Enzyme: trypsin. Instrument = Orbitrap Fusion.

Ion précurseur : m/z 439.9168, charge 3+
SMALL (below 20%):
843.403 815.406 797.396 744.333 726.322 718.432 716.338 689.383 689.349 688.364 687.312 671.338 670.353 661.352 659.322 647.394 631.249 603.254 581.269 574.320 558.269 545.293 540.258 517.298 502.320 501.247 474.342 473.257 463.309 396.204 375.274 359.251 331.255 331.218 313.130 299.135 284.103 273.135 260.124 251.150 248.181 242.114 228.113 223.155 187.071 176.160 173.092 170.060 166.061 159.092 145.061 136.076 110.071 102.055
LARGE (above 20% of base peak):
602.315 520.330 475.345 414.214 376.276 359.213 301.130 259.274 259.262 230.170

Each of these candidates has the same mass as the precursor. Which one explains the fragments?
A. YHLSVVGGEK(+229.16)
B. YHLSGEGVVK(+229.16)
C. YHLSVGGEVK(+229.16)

B
Matched b and y ions: 5 for A, 9 for B and 7 for C.

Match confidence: 0.99
Explained peaks:
m/z 376.276: y(1)
m/z 475.345: y(2)
m/z 301.130: b(2)
m/z 414.214: b(3)
m/z 501.247: b(4)
m/z 558.269: b(5)
m/z 687.312: b(6)
m/z 744.333: b(7)
m/z 843.403: b(8)
m/z 359.251: y(1)-NH3
m/z 396.204: b(3)-H2O
m/z 540.258: b(5)-H2O
m/z 726.322: b(7)-H2O
m/z 273.135: a(2)
m/z 716.338: a(7)
m/z 815.406: a(8)
m/z 145.061: internal SG
m/z 187.071: internal GE
m/z 223.155: internal HL-CO
m/z 251.150: internal HL
m/z 102.055: imm E
m/z 110.071: imm H
m/z 136.076: imm Y
m/z 230.170: intact tag